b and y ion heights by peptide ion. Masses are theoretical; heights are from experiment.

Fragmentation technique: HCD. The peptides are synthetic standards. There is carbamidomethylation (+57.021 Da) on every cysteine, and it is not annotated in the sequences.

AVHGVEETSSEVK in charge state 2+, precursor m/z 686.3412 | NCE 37
```text
#1 147.113 | 540 [y1]
#2 171.113 | 30 [b2]
#3 246.181 | 610 [y2]
#4 308.172 | 700 [b3]
#5 365.193 | 420 [b4]
#6 375.224 | 80 [y3]
#7 412.201 | 20 [b8^2]
#8 462.256 | 170 [y4]
#9 464.262 | 210 [b5]
#10 549.288 | 190 [y5]
#11 593.304 | 140 [b6]
#12 601.288 | 1000 [y11^2]
#13 650.336 | 240 [y6]
#14 650.823 | 30 [y12^2]
#15 722.347 | 170 [b7]
#16 779.378 | 180 [y7]
#17 823.394 | 90 [b8]
#18 908.421 | 360 [y8]
#19 910.427 | 70 [b9]
#20 997.458 | 40 [b10]
#21 1007.489 | 230 [y9]
#22 1064.511 | 930 [y10]
#23 1126.501 | 100 [b11]
#24 1201.570 | 110 [y11]
```

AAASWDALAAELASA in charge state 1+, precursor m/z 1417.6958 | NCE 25
```text
#1 602.257 | 120 [b6]
#2 673.294 | 180 [b7]
#3 786.378 | 710 [b8]
#4 857.415 | 690 [b9]
#5 928.452 | 530 [b10]
#6 1057.495 | 1000 [b11]
#7 1170.579 | 740 [b12]
#8 1241.616 | 350 [b13]
#9 1328.648 | 140 [b14]
```

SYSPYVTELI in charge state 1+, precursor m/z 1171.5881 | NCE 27
```text
#1 435.187 | 110 [b4]
#2 574.345 | 140 [y5]
#3 598.251 | 500 [b5]
#4 697.319 | 950 [b6]
#5 798.367 | 370 [b7]
#6 834.461 | 1000 [y7]
#7 921.493 | 160 [y8]
#8 927.409 | 690 [b8]
#9 1040.494 | 670 [b9]
```

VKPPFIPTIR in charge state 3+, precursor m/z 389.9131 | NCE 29
```text
#1 175.119 | 90 [y1]
#2 228.171 | 20 [b2]
#3 243.655 | 320 [y4^2]
#4 288.203 | 40 [y2]
#5 389.251 | 230 [y3]
#6 422.258 | 20 [y7^2]
#7 470.784 | 50 [y8^2]
#8 486.303 | 1000 [y4]
#9 569.345 | 160 [b5]
#10 599.388 | 20 [y5]
#11 682.429 | 20 [b6]
#12 746.456 | 10 [y6]
#13 843.509 | 20 [y7]
```

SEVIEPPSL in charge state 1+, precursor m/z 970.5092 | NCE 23
```text
#1 316.150 | 20 [b3]
#2 316.187 | 30 [y3]
#3 413.239 | 1000 [y4]
#4 429.234 | 20 [b4]
#5 542.282 | 60 [y5]
#6 558.277 | 50 [b5]
#7 655.330 | 30 [b6]
#8 839.415 | 20 [b8]
```

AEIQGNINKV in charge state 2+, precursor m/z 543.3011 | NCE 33
```text
#1 118.086 | 40 [y1]
#2 201.087 | 1000 [b2]
#3 246.181 | 220 [y2]
#4 314.171 | 150 [b3]
#5 360.224 | 280 [y3]
#6 386.719 | 40 [y7^2]
#7 442.230 | 30 [b4]
#8 443.261 | 40 [y8^2]
#9 473.308 | 80 [y4]
#10 587.351 | 70 [y5]
#11 613.294 | 20 [b6]
#12 644.373 | 680 [y6]
#13 726.378 | 50 [b7]
#14 772.431 | 400 [y7]
#15 885.515 | 360 [y8]
```

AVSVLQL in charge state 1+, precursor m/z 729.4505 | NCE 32
```text
#1 171.113 | 457 [b2]
#2 258.145 | 1000 [b3]
#3 260.160 | 609 [y2]
#4 357.213 | 978 [b4]
#5 373.245 | 500 [y3]
#6 470.297 | 348 [b5]
#7 598.356 | 109 [b6]
```

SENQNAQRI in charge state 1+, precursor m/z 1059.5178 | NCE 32
```text
#1 217.082 | 100 [b2]
#2 331.125 | 100 [b3]
#3 459.183 | 190 [b4]
#4 573.226 | 200 [b5]
#5 644.263 | 320 [b6]
#6 729.400 | 120 [y6]
#7 772.322 | 190 [b7]
#8 843.443 | 1000 [y7]
#9 928.423 | 380 [b8]
```

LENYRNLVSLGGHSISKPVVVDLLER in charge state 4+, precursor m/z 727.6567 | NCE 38
```text
#1 175.119 | 530 [y1]
#2 243.134 | 290 [b2]
#3 304.162 | 80 [y2]
#4 357.177 | 50 [b3]
#5 395.696 | 80 [b6^2]
#6 417.246 | 170 [y3]
#7 520.311 | 20 [y9^2]
#8 530.330 | 1000 [y4]
#9 545.288 | 20 [b9^2]
#10 584.358 | 20 [y10^2]
#11 630.341 | 20 [b11^2]
#12 645.357 | 690 [y5]
#13 676.341 | 80 [b5]
#14 727.381 | 260 [b13^2]
#15 744.425 | 790 [y6]
#16 770.897 | 220 [b14^2]
#17 790.384 | 370 [b6]
#18 827.439 | 40 [b15^2]
#19 843.493 | 720 [y7]
#20 870.955 | 100 [b16^2]
#21 903.468 | 310 [b7]
#22 935.003 | 50 [b17^2]
#23 942.562 | 200 [y8]
#24 953.541 | 40 [y18^2]
#25 1002.537 | 190 [b8]
#26 1039.615 | 670 [y9]
#27 1089.569 | 190 [b9]
#28 1167.710 | 50 [y10]
#29 1202.653 | 80 [b10]
#30 1254.742 | 150 [y11]
#31 1259.674 | 80 [b11]
#32 1316.696 | 230 [b12]
#33 1367.826 | 60 [y12]
#34 1453.755 | 20 [b13]
#35 1454.858 | 60 [y13]
```

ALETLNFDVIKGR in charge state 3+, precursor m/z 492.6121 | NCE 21
```text
#1 185.128 | 250 [b2]
#2 232.140 | 10 [y2]
#3 314.171 | 40 [b3]
#4 415.219 | 20 [b4]
#5 417.745 | 30 [y7^2]
#6 474.767 | 120 [y8^2]
#7 531.309 | 120 [y9^2]
#8 581.833 | 390 [y10^2]
#9 646.354 | 1000 [y11^2]
#10 687.415 | 10 [y6]
#11 702.896 | 20 [y12^2]
```

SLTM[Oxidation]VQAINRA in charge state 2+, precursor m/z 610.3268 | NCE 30
```text
#1 201.123 | 290 [b2]
#2 302.171 | 130 [b3]
#3 386.227 | 20 [y7^2]
#4 449.206 | 130 [b4]
#5 459.745 | 60 [y8^2]
#6 473.283 | 230 [y4]
#7 510.269 | 300 [y9^2]
#8 544.320 | 490 [y5]
#9 548.275 | 90 [b5]
#10 566.811 | 20 [y10^2]
#11 672.379 | 1000 [y6]
#12 676.333 | 20 [b6]
#13 747.371 | 10 [b7]
#14 771.447 | 720 [y7]
#15 918.483 | 220 [y8]
#16 1019.530 | 270 [y9]
```

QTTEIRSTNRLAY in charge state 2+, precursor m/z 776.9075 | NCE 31
```text
#1 182.081 | 250 [y1]
#2 230.114 | 231 [b2]
#3 253.118 | 192 [y2]
#4 459.238 | 38 [b8^2]
#5 460.204 | 115 [b4]
#6 490.767 | 38 [y8^2]
#7 522.303 | 58 [y4]
#8 547.309 | 1000 [y9^2]
#9 573.288 | 38 [b5]
#10 594.310 | 519 [b10^2]
#11 611.831 | 38 [y10^2]
#12 636.346 | 77 [y5]
#13 650.852 | 231 [b11^2]
#14 662.354 | 115 [y11^2]
#15 686.371 | 635 [b12^2]
#16 712.878 | 77 [y12^2]
#17 729.389 | 135 [b6]
#18 737.394 | 154 [y6]
#19 824.426 | 327 [y7]
#20 917.469 | 38 [b8]
#21 1031.512 | 58 [b9]
#22 1187.613 | 96 [b10]
```